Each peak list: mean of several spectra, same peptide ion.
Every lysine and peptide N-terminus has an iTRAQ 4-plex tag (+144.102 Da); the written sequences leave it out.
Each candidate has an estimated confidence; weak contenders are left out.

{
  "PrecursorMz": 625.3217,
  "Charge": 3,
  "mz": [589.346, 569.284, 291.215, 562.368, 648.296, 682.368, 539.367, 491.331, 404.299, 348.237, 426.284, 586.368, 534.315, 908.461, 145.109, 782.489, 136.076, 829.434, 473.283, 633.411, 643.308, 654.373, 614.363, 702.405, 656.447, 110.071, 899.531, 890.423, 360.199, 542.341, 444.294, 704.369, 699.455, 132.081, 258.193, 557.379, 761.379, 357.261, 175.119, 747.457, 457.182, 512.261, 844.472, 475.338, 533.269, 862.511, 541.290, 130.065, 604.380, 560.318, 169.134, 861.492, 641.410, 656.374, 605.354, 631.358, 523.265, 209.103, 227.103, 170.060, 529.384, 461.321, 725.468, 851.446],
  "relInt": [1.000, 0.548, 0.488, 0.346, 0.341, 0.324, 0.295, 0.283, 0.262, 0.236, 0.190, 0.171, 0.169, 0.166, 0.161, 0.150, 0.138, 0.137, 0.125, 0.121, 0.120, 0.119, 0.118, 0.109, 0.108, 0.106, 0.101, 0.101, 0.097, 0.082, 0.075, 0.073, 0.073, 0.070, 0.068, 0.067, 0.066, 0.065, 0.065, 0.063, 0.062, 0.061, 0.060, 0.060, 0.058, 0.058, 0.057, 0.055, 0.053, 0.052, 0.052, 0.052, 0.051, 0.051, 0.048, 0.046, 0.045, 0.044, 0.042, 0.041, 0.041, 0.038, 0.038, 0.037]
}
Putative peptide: FYNIFHGFDPVAFR, 0.99
Mods: only the fixed ones; Chemical formula: C90[13C]3H124N21[15N]O20; Monoisotopic mass: 1872.9433 Da; Matched intensity: 37%; Order taken from the database: F1-N3, P10-F13
Fragment matches: [(589.35, "y5"), (569.28, "b3"), (682.37, "b4"), (908.46, "y8"), (145.11, "whole tag"), (136.08, "imm Y"), (829.43, "b5"), (643.31, "b9++"), (654.37, "a4"), (110.07, "imm H"), (704.37, "y6"), (175.12, "y1"), (457.18, "internal HGFD"), (512.26, "b7++"), (541.29, "a3"), (523.27, "y9++"), (851.45, "y7")]

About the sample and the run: The sample was prepared from Plasmodium falciparum. Precursor fragmentation: HCD.